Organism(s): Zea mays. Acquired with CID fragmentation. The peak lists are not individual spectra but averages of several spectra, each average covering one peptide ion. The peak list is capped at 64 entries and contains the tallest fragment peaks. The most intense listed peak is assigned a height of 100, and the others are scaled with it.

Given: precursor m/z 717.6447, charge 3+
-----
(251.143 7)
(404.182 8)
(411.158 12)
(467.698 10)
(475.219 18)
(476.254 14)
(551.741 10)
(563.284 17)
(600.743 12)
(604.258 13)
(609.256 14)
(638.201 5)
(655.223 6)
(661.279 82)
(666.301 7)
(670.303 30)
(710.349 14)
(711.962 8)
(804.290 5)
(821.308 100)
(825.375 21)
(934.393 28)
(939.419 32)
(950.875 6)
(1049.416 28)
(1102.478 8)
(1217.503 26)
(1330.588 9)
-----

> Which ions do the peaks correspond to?
251.143 b2, 404.182 y3, 411.158 y7 2+, 467.698 y8 2+, 475.219 y4, 476.254 b5, 551.741 b10 2+, 563.284 b6, 600.743 b11-NH3 2+, 604.258 y5, 609.256 b11 2+, 661.279 y6, 710.349 b7, 711.962 p-NH3 3+, 821.308 y7, 825.375 b8, 934.393 y8, 939.419 b9, 950.875 y17 2+, 1049.416 y9, 1102.478 b10, 1217.503 b11, 1330.588 b12

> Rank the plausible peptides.
- HLPGASFDNYDIC[Carbamidomethyl]GEANDR, very high

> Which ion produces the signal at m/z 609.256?
What appears at m/z 609.256 is b11 2+, namely the first 11 residues (HLPGASFDNYD), charge 2+.

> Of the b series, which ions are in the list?
b2, b5, b6, b7, b8, b9, b10, b11 and b12.